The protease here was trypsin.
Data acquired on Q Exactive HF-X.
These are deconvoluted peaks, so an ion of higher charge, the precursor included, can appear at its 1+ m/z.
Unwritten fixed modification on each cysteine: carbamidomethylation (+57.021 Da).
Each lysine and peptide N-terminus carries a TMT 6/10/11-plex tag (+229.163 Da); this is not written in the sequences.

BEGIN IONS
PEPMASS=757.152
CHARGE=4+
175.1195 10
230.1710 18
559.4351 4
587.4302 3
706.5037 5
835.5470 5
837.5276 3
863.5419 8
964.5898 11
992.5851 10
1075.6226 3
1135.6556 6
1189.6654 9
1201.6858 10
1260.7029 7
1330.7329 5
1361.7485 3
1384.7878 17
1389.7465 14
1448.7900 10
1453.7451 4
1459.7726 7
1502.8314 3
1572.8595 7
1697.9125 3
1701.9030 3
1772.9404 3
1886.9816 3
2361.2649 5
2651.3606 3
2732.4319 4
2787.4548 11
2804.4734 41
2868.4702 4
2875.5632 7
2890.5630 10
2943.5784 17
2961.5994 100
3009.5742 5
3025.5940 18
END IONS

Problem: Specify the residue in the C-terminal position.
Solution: The residue is arginine (R).

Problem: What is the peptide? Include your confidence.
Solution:
1. KFEEM(ox)NAELEENKELAQNR - high

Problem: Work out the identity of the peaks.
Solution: y1 175.1195, y8 1201.6858, y9 1330.7329, y10 1459.7726, y11 1572.8595, y12 1701.9030, y13 1772.9404, y14 1886.9816, b1 587.4302, b3 863.5419, b4 992.5851, b8 1453.7451, b5-CH4SO 1075.6226, b6-CH4SO 1189.6654, b7-CH4SO 1260.7029, b8-CH4SO 1389.7465, b9-CH4SO 1502.8314, b14-CH4SO 2361.2649, a1 559.4351, a2 706.5037, a3 835.5470, a4 964.5898, p 3025.5940, intact tag 230.1710

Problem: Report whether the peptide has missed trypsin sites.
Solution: 2 skipped, after K1 and K13.

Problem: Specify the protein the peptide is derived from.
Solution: E3 ubiquitin-protein ligase BRE1A (RNF20, Q5VTR2), residues 324 to 342.

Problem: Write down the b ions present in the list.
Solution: b1, b3, b4 and b8.

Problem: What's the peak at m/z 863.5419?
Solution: m/z 863.5419 represents b3, namely the first 3 residues (KFE), charge 1+.